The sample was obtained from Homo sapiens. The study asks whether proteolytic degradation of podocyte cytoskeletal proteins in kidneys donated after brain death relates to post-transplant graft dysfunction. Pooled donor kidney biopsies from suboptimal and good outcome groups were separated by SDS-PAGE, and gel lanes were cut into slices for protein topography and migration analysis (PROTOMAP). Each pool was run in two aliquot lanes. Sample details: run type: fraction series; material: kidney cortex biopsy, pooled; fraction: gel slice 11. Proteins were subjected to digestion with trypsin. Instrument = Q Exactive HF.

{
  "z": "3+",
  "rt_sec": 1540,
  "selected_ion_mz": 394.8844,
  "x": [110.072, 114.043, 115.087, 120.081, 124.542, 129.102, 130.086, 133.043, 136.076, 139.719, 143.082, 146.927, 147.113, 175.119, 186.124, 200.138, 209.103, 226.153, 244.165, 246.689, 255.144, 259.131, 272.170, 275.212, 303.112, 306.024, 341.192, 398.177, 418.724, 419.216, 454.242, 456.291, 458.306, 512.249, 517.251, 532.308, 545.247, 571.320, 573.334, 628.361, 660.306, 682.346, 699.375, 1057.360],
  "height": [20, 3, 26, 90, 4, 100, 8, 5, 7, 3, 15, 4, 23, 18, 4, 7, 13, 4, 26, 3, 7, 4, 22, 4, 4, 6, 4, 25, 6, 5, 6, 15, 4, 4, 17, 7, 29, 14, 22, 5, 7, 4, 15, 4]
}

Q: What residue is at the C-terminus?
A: R (arginine).

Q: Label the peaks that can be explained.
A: 120.081 is Imm-F | 272.170 is y2 | 110.072 is Imm-H | 175.119 is y1 | 699.375 is y6 | 456.291 is y4 | 571.320 is y5 | 255.144 is y2-NH3 | 418.724 is y7(2+) | 454.242 is y8(2+) | 682.346 is y6-NH3 | 341.192 is y6-H2O(2+)

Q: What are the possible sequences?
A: {"FKAHQDALPR": "confident, 99%"}

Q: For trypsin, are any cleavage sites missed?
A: n = 1; after K2.

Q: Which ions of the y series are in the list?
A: y1, y2, y4, y5, y6, y7 and y8.